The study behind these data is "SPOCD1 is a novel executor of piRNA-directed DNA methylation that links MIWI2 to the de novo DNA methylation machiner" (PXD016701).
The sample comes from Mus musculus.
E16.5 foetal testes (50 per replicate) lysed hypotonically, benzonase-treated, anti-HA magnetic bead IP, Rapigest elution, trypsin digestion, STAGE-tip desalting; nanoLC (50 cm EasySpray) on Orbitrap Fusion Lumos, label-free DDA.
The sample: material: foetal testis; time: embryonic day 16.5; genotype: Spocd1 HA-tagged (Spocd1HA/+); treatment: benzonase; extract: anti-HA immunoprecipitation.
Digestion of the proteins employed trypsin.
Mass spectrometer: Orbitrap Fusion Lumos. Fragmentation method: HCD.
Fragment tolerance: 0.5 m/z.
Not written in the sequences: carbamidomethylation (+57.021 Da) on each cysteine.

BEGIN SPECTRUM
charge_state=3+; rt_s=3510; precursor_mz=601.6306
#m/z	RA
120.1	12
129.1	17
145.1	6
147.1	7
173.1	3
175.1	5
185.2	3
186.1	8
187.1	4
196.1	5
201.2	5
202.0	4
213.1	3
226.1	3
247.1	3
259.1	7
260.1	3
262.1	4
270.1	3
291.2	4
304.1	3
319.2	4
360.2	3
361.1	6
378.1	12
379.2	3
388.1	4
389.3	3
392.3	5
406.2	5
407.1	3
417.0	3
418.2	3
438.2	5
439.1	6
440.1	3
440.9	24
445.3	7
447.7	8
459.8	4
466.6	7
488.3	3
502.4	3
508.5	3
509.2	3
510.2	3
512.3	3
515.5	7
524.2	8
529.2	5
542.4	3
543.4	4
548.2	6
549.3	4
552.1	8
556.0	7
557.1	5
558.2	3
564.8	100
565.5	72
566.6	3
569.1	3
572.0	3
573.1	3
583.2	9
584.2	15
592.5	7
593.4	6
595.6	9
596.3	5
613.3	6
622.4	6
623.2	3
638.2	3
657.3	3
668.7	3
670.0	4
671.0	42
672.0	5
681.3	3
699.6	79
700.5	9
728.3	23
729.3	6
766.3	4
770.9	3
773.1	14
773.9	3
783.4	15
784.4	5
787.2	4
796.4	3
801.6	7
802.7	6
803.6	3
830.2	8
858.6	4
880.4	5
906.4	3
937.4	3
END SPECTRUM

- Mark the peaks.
  175.1 -> y1+ +R; 564.8 -> y11++; 671.0 -> y13++ +PD; 447.7 -> y13+++; 699.6 -> y14++ +G; 773.1 -> y15++ +F; 145.1 -> b2+ +SG; 259.1 -> b4+ +GG; 830.2 -> y17++ or y7+; 595.6 -> parent-H2O+++; 120.1 -> imm. F

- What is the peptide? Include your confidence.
  - SGGGFGPDPGSGTTVPTRR (prob. 0.99)

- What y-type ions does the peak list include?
  y1, y11, y13, y14 and y15.

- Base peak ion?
  m/z 564.8 corresponds to y11++, i.e. the last 11 residues (PGSGTTVPTRR), charge 2+.

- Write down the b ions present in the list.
  b2 and b4.